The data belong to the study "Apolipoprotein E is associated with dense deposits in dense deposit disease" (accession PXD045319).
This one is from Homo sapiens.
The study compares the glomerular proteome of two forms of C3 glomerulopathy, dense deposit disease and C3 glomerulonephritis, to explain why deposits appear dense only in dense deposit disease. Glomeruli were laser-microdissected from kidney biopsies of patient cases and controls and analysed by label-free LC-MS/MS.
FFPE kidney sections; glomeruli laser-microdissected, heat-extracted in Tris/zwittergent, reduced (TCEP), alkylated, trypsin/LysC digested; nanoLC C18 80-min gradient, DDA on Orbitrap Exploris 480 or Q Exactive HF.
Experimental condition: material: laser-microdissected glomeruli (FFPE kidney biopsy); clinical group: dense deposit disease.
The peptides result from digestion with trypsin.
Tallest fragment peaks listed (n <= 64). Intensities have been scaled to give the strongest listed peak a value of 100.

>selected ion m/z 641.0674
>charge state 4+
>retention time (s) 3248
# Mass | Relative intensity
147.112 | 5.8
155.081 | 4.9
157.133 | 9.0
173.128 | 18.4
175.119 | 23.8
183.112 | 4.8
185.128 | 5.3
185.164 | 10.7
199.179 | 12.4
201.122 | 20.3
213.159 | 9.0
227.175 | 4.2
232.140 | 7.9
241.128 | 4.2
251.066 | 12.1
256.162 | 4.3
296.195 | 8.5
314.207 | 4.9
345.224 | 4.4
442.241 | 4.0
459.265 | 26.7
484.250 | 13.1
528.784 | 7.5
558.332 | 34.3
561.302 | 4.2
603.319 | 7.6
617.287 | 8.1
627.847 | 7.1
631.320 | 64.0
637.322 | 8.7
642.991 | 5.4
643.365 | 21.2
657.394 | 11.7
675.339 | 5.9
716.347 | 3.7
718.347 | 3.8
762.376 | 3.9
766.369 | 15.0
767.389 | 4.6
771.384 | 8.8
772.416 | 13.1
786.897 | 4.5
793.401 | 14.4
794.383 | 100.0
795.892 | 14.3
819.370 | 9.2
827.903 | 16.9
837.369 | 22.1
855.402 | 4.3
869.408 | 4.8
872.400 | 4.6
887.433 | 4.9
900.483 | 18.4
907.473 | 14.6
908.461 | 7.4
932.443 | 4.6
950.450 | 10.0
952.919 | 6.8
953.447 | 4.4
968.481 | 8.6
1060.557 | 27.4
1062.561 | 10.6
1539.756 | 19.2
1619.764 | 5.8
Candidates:
* TRPEFYLN[+0.9840]SYM[+15.9949]NKQDVVNAVR, 50%
* TRPEFYLNSYM[+15.9949]N[+0.9840]KQDVVNAVR, 45%
Protein's organism: Homo sapiens
Neutral mass: 2560.240 Da
Explained peaks (best match): 794.38 = b_6, 631.32 = b_5, 558.33 = y_5, 459.27 = y_4, 175.12 = y_1, 1539.76 = y_13, 900.48 = y_8, 827.90 = y_14++, 907.47 = b_7, 795.89 = y_14-CH4SO++, 484.25 = b_4, 772.42 = y_7, 657.39 = y_6, 819.37 = y_14-NH3++, 603.32 = a_5, 952.92 = b_15++, 345.22 = y_3, 241.13 = b_2-NH3, 442.24 = y_4-NH3, 718.35 = y_12-NH3++